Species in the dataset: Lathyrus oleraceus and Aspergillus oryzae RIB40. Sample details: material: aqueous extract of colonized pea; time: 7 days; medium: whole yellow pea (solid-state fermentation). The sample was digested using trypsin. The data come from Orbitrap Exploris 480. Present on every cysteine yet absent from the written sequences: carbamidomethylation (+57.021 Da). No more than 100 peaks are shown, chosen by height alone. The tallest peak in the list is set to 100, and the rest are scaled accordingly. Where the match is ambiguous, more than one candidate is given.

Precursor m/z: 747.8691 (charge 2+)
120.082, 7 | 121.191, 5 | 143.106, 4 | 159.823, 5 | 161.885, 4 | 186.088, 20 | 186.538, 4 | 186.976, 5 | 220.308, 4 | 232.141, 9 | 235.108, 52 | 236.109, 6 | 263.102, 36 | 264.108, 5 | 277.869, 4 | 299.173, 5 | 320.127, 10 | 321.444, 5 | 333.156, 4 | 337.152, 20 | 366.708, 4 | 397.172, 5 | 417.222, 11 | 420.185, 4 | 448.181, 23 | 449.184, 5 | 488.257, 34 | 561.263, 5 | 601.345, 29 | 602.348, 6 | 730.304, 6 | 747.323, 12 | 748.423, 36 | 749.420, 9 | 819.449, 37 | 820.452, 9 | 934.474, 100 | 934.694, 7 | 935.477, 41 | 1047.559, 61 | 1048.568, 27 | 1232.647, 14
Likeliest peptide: DFGQIDAFIANAGR
ID confidence: 99%
Mods: none; Elemental formula: C66H99N19O21; Monoisotopic mass: 1493.7263 Da; Mass error: -1.8 ppm; Share of listed intensity explained: 81%; Backbone bonds with an ion: 9 of 13; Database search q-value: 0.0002; Source protein: DNA, SC012 (AO090012000287, Q2UD76); Protein's organism: Aspergillus oryzae; Observed mass: 1493.724 Da; Residues whose order the peaks leave open: D1-F2, A7-F8, N11-A12, G13-R14
Peaks accounted for: 934.474 = y9; 1047.559 = y10; 235.108 = a2; 935.477 = y9+i; 819.449 = y8; 263.102 = b2; 488.257 = y5; 601.345 = y6; 1048.568 = y10+i; 448.181 = b4; 186.088 = GQ internal; 1232.647 = y12; 417.222 = y4; 320.127 = b3; 232.141 = y2; 820.452 = y8+i; 120.082 = imm F; 236.109 = a2+i; 602.348 = y6+i; 730.304 = b7-NH3; 561.263 = b5; 299.173 = GQI internal; 264.108 = b2+i; 449.184 = b4+i; 333.156 = FGQ internal; 420.185 = a4